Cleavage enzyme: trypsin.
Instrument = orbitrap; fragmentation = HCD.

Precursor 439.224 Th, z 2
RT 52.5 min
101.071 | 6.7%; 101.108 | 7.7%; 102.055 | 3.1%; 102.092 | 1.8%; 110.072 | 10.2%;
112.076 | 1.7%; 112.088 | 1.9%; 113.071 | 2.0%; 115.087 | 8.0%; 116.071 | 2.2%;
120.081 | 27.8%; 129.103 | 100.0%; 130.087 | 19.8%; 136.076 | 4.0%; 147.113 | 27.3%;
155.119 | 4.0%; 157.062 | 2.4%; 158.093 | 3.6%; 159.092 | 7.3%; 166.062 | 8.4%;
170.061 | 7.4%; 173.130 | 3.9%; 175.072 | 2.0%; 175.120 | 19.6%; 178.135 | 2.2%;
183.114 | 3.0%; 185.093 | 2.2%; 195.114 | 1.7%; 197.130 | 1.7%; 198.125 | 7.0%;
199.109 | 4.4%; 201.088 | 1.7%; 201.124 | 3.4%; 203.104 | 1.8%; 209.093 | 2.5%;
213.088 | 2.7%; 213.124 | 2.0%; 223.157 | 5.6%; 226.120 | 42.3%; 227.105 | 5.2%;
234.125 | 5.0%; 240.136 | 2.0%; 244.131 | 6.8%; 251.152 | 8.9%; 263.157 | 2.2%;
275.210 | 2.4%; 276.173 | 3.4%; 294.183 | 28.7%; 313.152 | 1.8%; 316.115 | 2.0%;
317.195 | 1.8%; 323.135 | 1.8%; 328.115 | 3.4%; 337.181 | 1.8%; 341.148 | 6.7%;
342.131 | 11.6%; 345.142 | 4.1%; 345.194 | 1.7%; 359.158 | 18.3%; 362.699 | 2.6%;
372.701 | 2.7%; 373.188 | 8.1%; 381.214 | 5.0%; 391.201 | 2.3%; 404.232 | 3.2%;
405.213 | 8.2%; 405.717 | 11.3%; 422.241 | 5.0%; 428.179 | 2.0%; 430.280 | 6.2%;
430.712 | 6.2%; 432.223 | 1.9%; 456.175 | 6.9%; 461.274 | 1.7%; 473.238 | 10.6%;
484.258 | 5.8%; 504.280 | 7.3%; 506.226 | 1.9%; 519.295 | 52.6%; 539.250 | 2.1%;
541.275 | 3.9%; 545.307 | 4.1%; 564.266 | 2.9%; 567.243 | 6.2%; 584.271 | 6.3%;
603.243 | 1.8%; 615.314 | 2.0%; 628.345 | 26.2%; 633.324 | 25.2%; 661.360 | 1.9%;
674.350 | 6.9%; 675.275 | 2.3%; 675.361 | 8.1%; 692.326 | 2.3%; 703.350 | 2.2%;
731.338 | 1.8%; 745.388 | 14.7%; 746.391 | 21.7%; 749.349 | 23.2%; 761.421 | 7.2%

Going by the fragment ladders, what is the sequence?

The precursor's neutral mass is 876.433 Da, given m/z 439.224 and charge 2+.

y ions: C-terminus first, starting mass water plus a proton (19.018):
y1 147.113: +128.095 = K
y2 294.183: +147.070 = F
y3 422.241: +128.058 = Q
y4 519.295: +97.054 = P
y6 749.349: +230.054 = a mass that would fit D + D
From the final y ion to the full peptide (MH+): 128.09 = K

With a proton (1.007) as the starting point, the b ladder from the N-terminus reads:
b2 244.131: +243.124 = a gap consistent with D + K, or R + S
b3 359.158: +115.027 = D
b5 584.271: +225.113 = a gap consistent with P + Q
b6 731.338: +147.067 = F
Gap from the last b ion to MH+ - H2O: 128.09 = K

Given the precursor mass, the b ion at 244.131 and the y ion at 749.349 break bonds that are 115.03 apart: D

The match is KDDPQFK (calculated mass 876.434 Da).

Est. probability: 99%
Peak annotations: Imm-Q = 101.071; a1 = 101.108; Imm-F = 120.081; y1-H2O = 129.103; y1-NH3 = 130.087; y1 = 147.113; b2-H2O = 226.120; b2-NH3 = 227.105; b2 = 244.131; y2-H2O = 276.173; y2 = 294.183; int. DDP = 328.115; b3-H2O = 341.148; b3-NH3 = 342.131; b3 = 359.158; int. PQF = 373.188; y3-H2O = 404.232; y3-NH3 = 405.213; y3 = 422.241; prec-NH3++ = 430.712; int. DDPQ = 456.175; y4 = 519.295; b5-NH3 = 567.243; b5 = 584.271; a6 = 703.350; b6 = 731.338; y6 = 749.349